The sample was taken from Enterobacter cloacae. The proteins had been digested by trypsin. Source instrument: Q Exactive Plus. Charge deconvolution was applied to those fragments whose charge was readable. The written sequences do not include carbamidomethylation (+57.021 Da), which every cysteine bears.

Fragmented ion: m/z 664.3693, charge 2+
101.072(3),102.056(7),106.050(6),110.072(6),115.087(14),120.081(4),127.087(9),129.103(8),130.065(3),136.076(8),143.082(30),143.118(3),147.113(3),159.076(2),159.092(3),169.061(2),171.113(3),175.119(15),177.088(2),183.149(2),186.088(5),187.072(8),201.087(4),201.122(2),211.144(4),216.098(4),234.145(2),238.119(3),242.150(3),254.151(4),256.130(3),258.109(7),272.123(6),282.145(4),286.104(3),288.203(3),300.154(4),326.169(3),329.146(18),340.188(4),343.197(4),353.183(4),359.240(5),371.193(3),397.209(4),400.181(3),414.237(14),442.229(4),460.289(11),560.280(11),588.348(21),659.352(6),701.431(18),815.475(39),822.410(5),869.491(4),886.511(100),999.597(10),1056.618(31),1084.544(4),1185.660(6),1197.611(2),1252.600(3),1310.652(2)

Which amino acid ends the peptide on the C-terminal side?
R (arginine).

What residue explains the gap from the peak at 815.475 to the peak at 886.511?
Difference 71.036, in line with alanine (A) (residue mass 71.037).

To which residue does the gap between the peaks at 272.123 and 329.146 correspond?
Gap 57.023: glycine (G), residue mass 57.021.

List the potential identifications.
* AAEGIANLQTAIR | high

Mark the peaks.
886.51 [y(8)] | 815.48 [y(7)] | 1056.62 [y(10)] | 143.08 [b(2)] | 588.35 [y(5)] | 329.15 [b(4)] | 701.43 [y(6)] | 175.12 [y(1)] | 115.09 [a(2)] | 414.24 [a(5)] | 460.29 [y(4)] | 999.60 [y(9)] | 187.07 [internal EG] | 102.06 [imm(E)] | 258.11 [internal AEG] | 1185.66 [y(11)] | 272.12 [b(3)] | 186.09 [internal AN] | 359.24 [y(3)] | 282.15 [internal EGI-H2O] | 201.09 [internal AE] | 300.15 [internal EGI] | 343.20 [internal LQT] | 869.49 [y(8)-NH3] | 442.23 [b(5)] | 143.12 [internal GI-CO] | 288.20 [y(2)] | 242.15 [internal LQ] | 371.19 [internal AEGI] | 101.07 [imm(Q)] | 171.11 [internal GI] | 169.06 [internal EG-H2O] | 159.08 [internal EG-CO]

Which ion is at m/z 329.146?
The peak at m/z 329.146 is the ion b(4), which here means the first 4 residues (AAEG), charge 1+.

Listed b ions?
b2, b3, b4 and b5.

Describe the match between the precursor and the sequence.
The mass error is -1.1 ppm, as the calculated m/z is 664.3701.